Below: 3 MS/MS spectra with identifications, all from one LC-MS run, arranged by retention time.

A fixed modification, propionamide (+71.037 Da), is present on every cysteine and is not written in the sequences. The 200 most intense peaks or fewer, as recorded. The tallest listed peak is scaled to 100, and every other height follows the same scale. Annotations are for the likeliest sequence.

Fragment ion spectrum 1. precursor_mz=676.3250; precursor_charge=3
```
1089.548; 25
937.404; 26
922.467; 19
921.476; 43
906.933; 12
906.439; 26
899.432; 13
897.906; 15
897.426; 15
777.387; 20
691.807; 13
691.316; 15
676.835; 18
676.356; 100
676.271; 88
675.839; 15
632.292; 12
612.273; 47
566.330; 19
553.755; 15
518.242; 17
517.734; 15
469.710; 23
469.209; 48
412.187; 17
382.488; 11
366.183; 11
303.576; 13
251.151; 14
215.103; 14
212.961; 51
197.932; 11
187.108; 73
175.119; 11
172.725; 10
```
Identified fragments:
a2+: 187.11
b2+: 215.10
b7++: 412.19
b8++: 469.21
b8++ iso1: 469.71
b9++: 517.73
b12++: 691.32
y13++: 777.39
y15-H2O++: 897.43
y15-NH3++: 897.91
y15++: 906.44
y15++ iso1: 906.93
y7+: 921.48
b8+: 937.40
y9+: 1089.55
Top candidate: DVEEGRHNPAFELQEQK selected as M+1 (0.90)
Chemical formula: C86H132N26O31; Matched intensity: 43%; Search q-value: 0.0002; From protein: Solute carrier family 13 member 2 (SLC13A2, A0AAA9TIC9); Order taken from the database: D1-V2, G5-H7, F11-E12, L13-K17

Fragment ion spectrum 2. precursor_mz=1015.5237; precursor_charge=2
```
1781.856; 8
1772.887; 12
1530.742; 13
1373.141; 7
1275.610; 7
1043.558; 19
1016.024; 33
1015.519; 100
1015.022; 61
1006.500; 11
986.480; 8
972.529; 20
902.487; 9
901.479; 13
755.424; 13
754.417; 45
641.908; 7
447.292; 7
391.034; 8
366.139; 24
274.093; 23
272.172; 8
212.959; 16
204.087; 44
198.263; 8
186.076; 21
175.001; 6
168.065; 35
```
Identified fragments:
y2+: 272.17
y8+: 754.42
y8+ iso1: 755.42
y9+: 901.48
y9+ iso1: 902.49
y10+: 972.53
b8+: 986.48
precursor-NH3++: 1006.50
precursor++: 1015.02
precursor++ iso1: 1015.52
precursor++ iso2: 1016.02
y11+: 1043.56
b11+: 1275.61
y15+: 1530.74
y17+: 1772.89
Top candidate: KQLETEEQAAFPLGGASPR selected as M+1 (0.90)
Chemical formula: C88H141N25O30; Matched intensity: 63%; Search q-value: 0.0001; Order taken from the database: K1-Q2, L3-E4, T5-Q8, P12-S17, P18-R19

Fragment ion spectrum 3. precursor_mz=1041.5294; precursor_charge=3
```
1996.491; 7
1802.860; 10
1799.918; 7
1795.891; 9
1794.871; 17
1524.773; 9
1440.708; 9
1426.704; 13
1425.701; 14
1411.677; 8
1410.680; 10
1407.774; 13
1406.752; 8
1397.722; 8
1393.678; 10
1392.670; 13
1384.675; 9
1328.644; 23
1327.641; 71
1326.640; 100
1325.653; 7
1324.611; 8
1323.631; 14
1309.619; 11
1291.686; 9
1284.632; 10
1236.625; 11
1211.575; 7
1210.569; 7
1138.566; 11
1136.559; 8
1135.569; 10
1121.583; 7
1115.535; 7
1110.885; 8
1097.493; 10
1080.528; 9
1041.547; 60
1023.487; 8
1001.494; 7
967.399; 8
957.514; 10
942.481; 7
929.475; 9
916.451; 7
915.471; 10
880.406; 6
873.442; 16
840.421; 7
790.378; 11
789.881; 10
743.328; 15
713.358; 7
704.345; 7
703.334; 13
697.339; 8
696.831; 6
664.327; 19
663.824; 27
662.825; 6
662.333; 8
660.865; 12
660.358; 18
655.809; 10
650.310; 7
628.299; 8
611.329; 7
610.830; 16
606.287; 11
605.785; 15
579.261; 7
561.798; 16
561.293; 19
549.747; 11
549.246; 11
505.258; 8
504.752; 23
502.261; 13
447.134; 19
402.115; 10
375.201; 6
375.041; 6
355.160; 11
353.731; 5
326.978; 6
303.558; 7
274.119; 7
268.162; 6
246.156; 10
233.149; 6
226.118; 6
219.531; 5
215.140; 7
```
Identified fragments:
PQ internal: 226.12
y2+: 246.16
SW internal: 274.12
PQE internal: 355.16
y3+: 375.20
b10++: 549.25
b10++ iso1: 549.75
b11++: 605.79
b11++ iso1: 606.29
b6+: 628.30
b12++: 662.33
y12++: 663.82
y12++ iso1: 664.33
b13-H2O++: 696.83
b13-NH3++: 697.34
y6+: 703.33
y13++: 713.36
b7+: 743.33
b14-H2O++: 789.88
b14-NH3++: 790.38
y8+: 873.44
y9+: 1001.49
b10+: 1097.49
y10+: 1115.54
b11+: 1210.57
b11+ iso1: 1211.58
b23-NH3++: 1236.63
y12-NH3+: 1309.62
b12+: 1323.63
y12+: 1326.64
y12+ iso1: 1327.64
y12+ iso2: 1328.64
b13-H2O+: 1392.67
b13-H2O+ iso1: 1393.68
b13+: 1410.68
b13+ iso1: 1411.68
y13+: 1425.70
y13+ iso1: 1426.70
y14+: 1524.77
b16+: 1794.87
Top candidate: DADGRLDPQELLSWVVPNNQGIAQEEAR selected as M+2 (0.90)
Chemical formula: C133H210N40O47; Matched intensity: 53%; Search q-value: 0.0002; From protein: Reticulocalbin-2 (RCN2, Q0VCQ9); Order taken from the database: D1-L6, P8-E10, P17-N18, G21-I22, A23-E25, A27-R28

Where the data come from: The material is from Bos taurus. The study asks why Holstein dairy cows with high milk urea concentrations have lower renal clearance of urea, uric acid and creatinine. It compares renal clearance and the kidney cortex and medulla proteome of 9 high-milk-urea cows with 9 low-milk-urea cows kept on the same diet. Digestion: trypsin. The instrument was Q Exactive HF.